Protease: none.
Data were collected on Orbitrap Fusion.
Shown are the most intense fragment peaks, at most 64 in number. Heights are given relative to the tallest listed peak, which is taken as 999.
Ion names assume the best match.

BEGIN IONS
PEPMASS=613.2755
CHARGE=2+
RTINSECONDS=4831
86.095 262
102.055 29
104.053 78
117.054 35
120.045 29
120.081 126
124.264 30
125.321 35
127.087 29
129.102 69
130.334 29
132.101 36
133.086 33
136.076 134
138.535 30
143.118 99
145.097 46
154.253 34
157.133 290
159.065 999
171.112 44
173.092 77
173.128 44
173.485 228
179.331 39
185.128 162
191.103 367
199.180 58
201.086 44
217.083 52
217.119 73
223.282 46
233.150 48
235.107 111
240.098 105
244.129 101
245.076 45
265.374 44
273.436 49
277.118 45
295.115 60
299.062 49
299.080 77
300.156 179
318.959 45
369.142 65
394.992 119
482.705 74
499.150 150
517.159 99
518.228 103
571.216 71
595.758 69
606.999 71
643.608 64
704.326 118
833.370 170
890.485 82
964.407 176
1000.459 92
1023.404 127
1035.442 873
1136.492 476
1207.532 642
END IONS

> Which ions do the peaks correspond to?
86.095 -> Imm-L/I; 102.055 -> Imm-E; 104.053 -> Imm-M; 120.081 -> Imm-F; 157.133 -> a2; 173.092 -> y2-H2O; 185.128 -> b2; 191.103 -> y2; 244.129 -> y3-H2O; 277.118 -> FE internal; 300.156 -> b3; 704.326 -> b6; 833.370 -> b7; 964.407 -> b8; 1023.404 -> y9-H2O; 1035.442 -> b9; 1136.492 -> b10

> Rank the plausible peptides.
#1 ALDFEQEMATA - 99%

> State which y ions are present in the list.
y2.

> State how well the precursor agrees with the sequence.
The calculated value is m/z 613.2739, and the resulting error is +2.6 ppm.

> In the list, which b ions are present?
b2, b3, b6, b7, b8, b9 and b10.

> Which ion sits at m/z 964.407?
Peak m/z 964.407 -> b8: the first 8 residues (ALDFEQEM), charge 1+.